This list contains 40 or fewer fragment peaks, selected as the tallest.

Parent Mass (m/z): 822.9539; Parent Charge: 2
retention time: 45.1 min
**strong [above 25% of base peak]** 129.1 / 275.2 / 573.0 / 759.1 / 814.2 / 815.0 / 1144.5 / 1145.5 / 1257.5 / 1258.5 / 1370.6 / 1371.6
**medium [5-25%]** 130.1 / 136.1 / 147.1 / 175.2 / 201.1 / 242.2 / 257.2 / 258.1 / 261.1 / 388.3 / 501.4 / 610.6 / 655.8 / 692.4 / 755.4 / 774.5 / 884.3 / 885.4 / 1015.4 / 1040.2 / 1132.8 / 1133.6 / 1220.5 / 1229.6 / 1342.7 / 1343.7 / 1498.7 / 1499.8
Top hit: NRELLEEMEILKK
Reliability: 0.99
Molecular formula: C71H125N19O23S
Precursor error: +1.0 ppm
Explained intensity: 66%
Backbone bonds with an ion: 8 of 12
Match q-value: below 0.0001
Protein match: Serine/threonine-protein kinase MRCK beta (CDC42BPB, Q9Y5S2)
Protein positions: 918-930
Organism: Homo sapiens
Measured neutral mass: 1643.893 Da
Order not fixed by the main ion series: N1-L4, L5-E6
Labelled peaks: 129.1 = y1-18; 147.1 = y1; 257.2 = y2-18; 275.2 = y2; 388.3 = y3; 501.4 = y4; 573.0 = b9(2+); 755.4 = b6; 814.2 = prec-18(2+); 884.3 = b7; 885.4 = b7 13C; 1015.4 = b8; 1132.8 = y9; 1133.6 = y9 13C; 1144.5 = b9; 1145.5 = b9 13C; 1229.6 = a10; 1257.5 = b10; 1258.5 = b10 13C; 1342.7 = a11; 1370.6 = b11; 1498.7 = b12

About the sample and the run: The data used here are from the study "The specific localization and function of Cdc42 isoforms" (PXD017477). Origin (species): Homo sapiens. The sample: strain: HEK; material: cell lysate; extract: GFP-Trap immunoprecipitation, on-bead trypsin/LysC digest; time: 2 days after transfection. The proteins underwent trypsin digestion. Precursors were fragmented using HCD; instrument: Orbitrap Fusion. Expect fragment mass errors of up to 0.5 m/z.